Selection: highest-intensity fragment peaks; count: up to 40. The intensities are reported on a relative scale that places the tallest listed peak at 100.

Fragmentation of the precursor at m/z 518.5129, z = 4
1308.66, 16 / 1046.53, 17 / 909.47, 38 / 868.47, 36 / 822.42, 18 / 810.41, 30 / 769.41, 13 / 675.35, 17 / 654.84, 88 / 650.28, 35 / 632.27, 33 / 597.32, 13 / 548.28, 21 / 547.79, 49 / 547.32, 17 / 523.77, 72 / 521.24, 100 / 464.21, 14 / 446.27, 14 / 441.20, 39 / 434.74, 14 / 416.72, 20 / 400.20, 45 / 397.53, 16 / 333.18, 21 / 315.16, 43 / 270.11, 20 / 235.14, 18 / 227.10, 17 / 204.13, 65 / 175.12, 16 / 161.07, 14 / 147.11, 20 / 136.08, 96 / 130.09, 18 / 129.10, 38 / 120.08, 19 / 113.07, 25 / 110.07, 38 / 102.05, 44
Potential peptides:
1. VYHVNRVPEVDLEGMEGK (near certain, 99%)
Modified residues: none | Elemental formula: C90H143N25O29S | Calculated mass: 2070.0204 Da | Mass error: +1.0 ppm | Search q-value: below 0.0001 | Measured neutral mass: 2070.022 Da | Order not fixed by the main ion series: V1-H3, V4-R6, P8-E9
Fragment annotation:
1308.66, 16 = b11 / 1046.53, 17 = none / 909.47, 38 = none / 868.47, 36 = b7 / 822.42, 18 = none / 810.41, 30 = none / 769.41, 13 = b6 / 675.35, 17 = none / 654.84, 88 = b11++ / 650.28, 35 = y6 / 632.27, 33 = y6-H2O / 597.32, 13 = b10++ / 548.28, 21 = none / 547.79, 49 = b9++ / 547.32, 17 = none / 523.77, 72 = none / 521.24, 100 = y5 / 464.21, 14 = y4 / 446.27, 14 = none / 441.20, 39 = internal PEVD / 434.74, 14 = b7++ / 416.72, 20 = none / 400.20, 45 = b3 / 397.53, 16 = none / 333.18, 21 = y3 / 315.16, 43 = y3-H2O / 270.11, 20 = none / 235.14, 18 = a2 / 227.10, 17 = internal PE / 204.13, 65 = y2 / 175.12, 16 = none / 161.07, 14 = none / 147.11, 20 = y1 / 136.08, 96 = imm. Y / 130.09, 18 = y1-NH3 / 129.10, 38 = y1-H2O / 120.08, 19 = none / 113.07, 25 = none / 110.07, 38 = imm. H / 102.05, 44 = imm. E

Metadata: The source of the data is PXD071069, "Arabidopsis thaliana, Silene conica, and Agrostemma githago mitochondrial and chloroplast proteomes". Sample details: organism: Arabidopsis thaliana; strain: Col-0; material: purified chloroplasts from rosette leaves; time: about 9 weeks after sowing; medium: potting mix, short day (10 h light); extract: PreOmics iST lysis, S-trap tryptic digest. Protease: trypsin. Fragmentation by HCD; spectra measured on Q Exactive HF.